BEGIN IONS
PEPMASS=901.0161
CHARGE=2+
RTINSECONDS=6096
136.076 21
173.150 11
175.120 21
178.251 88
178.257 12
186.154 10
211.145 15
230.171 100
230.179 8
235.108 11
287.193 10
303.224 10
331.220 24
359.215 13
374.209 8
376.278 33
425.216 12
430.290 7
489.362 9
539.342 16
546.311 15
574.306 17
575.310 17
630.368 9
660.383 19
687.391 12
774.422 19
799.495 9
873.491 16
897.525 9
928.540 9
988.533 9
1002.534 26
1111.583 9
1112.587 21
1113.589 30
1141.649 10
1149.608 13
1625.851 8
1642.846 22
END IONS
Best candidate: [+229.1629]-TLTDNVEFLYK[+229.1629] (confidence 0.99)
Mods: a TMT 6/10/11-plex tag on the N-terminus and a TMT 6/10/11-plex tag on K11 | Theoretical neutral mass: 1800.0075 Da | Precursor error: +5.6 ppm | Backbone bonds with an ion: 8 of 10 | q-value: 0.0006 | From protein: dTDP-4-dehydrorhamnose 3,5-epimerase (Dhaf_4471, B8FVS1) | Location: 123-133 | Precursor neutral mass: 1800.018 Da | Specificity: one end was not made by the enzyme | Order not fixed by the main ion series: L2-D4
What each peak is: immonium Y 136.076, whole tag 230.171, a1 303.224, b1 331.220, y1 376.278, y2 539.342, b4 660.383, b5 774.422, y4 799.495, b6 873.491, y5 928.540, b7 1002.534, y7 1141.649, b8 1149.608

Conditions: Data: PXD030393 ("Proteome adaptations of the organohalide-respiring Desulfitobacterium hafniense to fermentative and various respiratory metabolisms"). The material is from Desulfitobacterium hafniense DCB-2. Desulfitobacterium hafniense strain DCB-2 was grown in six conditions (pyruvate fermentation and five respiratory combinations of electron donors: pyruvate, lactate, H2; and acceptors: fumarate, the organohalide 3-chloro-4-hydroxyphenylacetate) to identify proteins linked to each energy metabolism. Triplicate cultures (18 samples) were split over two TMT10plex sets with a pooled bridge channel, each set fractionated into 12 OFF-Gel fractions. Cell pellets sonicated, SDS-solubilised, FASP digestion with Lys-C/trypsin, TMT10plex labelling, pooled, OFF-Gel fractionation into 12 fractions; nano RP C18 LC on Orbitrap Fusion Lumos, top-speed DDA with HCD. Sample details: strain: DCB-2; material: cells; extract: OFF-Gel peptide fraction; fraction: 02. The protein sample was treated with trypsin for digestion. Peptides were fragmented with HCD and the spectra were recorded on Orbitrap Fusion Lumos.